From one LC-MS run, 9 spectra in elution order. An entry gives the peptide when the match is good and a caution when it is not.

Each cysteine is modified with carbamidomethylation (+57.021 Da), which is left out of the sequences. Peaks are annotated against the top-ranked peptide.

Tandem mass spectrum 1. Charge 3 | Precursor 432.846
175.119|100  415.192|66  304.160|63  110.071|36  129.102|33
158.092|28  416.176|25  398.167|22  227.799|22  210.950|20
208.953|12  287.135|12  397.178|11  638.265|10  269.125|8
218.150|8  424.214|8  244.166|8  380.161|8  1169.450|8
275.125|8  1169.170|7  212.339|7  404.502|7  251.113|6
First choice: no peptide assigned

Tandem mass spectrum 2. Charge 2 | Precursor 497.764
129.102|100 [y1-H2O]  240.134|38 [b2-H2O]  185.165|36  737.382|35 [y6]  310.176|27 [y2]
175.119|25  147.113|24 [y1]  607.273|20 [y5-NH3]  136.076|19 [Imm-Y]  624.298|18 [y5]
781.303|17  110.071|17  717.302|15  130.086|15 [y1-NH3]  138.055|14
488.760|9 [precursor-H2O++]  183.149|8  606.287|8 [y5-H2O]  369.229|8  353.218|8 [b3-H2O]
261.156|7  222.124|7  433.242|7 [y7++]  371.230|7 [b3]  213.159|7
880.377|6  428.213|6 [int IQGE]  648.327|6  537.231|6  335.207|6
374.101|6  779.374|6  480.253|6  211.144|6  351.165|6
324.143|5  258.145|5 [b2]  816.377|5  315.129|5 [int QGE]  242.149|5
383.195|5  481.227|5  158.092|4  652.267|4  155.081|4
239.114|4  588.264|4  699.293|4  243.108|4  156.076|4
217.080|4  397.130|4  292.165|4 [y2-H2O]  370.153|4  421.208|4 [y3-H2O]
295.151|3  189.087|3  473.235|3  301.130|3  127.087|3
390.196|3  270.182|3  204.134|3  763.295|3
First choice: EKIQGEYK (85%); else something else (15%)

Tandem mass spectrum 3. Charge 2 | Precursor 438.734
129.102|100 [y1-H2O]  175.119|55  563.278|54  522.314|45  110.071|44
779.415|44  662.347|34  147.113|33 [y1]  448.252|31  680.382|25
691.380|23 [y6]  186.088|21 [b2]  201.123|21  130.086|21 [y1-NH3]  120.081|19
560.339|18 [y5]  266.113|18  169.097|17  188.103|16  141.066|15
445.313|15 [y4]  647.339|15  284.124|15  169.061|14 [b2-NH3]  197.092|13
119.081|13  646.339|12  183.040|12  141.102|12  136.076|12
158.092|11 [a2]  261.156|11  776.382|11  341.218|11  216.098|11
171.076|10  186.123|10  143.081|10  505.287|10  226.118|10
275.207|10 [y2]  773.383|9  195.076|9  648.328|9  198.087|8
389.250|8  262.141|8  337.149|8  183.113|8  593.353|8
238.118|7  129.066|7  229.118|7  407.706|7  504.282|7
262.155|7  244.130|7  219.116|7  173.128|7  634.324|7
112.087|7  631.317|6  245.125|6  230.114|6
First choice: ANMDGLKK (85%); else something else (15%)

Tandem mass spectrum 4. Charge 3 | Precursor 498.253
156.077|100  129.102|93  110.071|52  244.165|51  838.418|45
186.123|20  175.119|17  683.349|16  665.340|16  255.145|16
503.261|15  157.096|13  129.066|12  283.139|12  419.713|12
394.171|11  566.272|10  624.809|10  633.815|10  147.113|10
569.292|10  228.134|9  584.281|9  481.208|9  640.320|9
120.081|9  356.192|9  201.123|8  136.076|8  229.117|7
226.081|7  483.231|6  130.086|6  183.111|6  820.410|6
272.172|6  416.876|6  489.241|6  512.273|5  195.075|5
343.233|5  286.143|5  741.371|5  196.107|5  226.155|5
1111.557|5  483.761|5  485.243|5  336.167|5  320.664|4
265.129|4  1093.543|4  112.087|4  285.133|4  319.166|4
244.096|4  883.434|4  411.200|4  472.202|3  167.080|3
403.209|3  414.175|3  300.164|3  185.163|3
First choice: no peptide assigned

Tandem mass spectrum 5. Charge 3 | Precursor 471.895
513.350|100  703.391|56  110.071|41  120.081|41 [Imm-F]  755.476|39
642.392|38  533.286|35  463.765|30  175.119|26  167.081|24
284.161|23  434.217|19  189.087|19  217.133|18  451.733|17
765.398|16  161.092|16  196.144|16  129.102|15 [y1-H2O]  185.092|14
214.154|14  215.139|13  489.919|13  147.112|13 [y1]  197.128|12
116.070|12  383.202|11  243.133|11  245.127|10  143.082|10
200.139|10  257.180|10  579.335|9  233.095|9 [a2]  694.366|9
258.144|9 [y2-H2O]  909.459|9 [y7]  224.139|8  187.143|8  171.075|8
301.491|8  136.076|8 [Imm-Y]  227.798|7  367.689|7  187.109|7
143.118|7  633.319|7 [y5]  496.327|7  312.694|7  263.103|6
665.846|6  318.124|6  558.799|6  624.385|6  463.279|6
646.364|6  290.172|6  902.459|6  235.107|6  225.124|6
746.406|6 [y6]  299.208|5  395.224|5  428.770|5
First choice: EMPFYINKDEK (90%)

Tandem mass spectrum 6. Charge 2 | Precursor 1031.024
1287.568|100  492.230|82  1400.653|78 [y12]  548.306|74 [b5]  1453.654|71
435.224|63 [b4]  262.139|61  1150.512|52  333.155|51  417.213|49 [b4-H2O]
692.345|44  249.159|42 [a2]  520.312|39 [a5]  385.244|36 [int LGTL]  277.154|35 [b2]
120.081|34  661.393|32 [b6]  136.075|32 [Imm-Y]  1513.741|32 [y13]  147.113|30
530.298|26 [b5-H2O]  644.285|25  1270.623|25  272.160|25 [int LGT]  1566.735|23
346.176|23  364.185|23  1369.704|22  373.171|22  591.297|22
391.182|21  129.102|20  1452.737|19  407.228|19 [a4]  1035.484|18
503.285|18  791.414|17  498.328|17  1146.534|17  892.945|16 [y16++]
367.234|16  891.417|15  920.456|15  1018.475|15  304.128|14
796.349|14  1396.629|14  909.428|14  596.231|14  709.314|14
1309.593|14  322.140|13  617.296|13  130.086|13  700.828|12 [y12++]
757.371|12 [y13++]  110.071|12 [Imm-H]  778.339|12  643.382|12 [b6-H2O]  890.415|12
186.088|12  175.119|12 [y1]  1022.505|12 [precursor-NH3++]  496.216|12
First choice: YLGTLLRHCVMVEAAGDR (45%); else YLGTLLHRCVMVEAAGDR (40%)
Probable co-eluting peptide: NAFYIGSYQQCINEAQR/2 at m/z 1031.47, with b2 at 186.09, b3 at 333.16, b4 at 496.22, y5 at 617.30, y7 at 890.42, y8 at 1018.48, y9 at 1146.53, y10 at 1309.59, y11 at 1396.63, y12 at 1453.65, y13 at 1566.74

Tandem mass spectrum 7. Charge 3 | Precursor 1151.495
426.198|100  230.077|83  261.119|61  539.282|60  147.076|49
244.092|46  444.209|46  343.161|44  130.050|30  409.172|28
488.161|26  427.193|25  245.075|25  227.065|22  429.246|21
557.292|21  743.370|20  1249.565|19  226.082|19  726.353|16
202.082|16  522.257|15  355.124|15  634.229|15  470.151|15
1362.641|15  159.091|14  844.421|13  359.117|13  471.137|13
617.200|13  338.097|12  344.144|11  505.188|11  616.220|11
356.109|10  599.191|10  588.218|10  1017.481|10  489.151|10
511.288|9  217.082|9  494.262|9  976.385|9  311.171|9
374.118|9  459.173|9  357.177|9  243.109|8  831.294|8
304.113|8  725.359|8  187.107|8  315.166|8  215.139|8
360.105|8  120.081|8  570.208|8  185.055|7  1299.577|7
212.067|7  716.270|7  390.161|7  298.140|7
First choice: unassigned

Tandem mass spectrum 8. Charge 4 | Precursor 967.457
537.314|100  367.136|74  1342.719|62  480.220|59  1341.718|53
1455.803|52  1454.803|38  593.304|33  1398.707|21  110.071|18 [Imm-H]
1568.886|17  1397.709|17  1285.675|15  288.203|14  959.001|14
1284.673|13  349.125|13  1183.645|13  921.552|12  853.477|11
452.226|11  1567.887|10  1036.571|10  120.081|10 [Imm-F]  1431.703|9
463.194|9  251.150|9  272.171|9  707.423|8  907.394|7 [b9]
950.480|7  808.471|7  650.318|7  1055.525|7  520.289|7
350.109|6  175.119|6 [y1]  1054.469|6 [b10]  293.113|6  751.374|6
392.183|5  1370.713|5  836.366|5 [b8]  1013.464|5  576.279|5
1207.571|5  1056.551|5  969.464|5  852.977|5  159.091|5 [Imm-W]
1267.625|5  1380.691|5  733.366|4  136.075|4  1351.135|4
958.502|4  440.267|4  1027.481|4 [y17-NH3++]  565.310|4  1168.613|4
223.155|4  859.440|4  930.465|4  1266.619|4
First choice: AQAHAENNAFITWNDIQACVDHVNLVVHEEHER (60%); else something else (40%)
Probable co-eluting peptide: DNHLLGTFDLTGIPPAPR/2 at m/z 967.51, with y2 at 272.17, b3 at 367.14, b4 at 480.22, y5 at 537.31, b5 at 593.30, y7 at 707.42, b7 at 751.37, y8 at 808.47, y9 at 921.55, b9 at 1013.46, y11 at 1183.65, y13 at 1341.72, b13 at 1397.71, y14 at 1454.80, y15 at 1567.89

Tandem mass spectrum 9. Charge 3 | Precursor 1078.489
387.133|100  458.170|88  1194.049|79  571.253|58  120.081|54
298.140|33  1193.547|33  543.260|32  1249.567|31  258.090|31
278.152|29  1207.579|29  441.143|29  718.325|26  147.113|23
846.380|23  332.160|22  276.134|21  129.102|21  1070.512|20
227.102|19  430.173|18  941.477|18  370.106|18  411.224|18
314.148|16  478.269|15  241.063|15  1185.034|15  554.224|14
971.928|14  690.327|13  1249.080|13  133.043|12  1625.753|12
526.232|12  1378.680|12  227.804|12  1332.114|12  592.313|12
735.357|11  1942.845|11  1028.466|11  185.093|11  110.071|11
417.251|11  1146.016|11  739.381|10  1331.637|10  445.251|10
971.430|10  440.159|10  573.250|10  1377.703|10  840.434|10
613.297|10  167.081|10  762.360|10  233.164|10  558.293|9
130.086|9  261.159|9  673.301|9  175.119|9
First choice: unassigned

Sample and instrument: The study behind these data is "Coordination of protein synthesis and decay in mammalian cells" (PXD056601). The sample under study is from Mus musculus. Proteins were cut into peptides with trypsin. The spectra come from Orbitrap Exploris 480, and fragmentation was by HCD.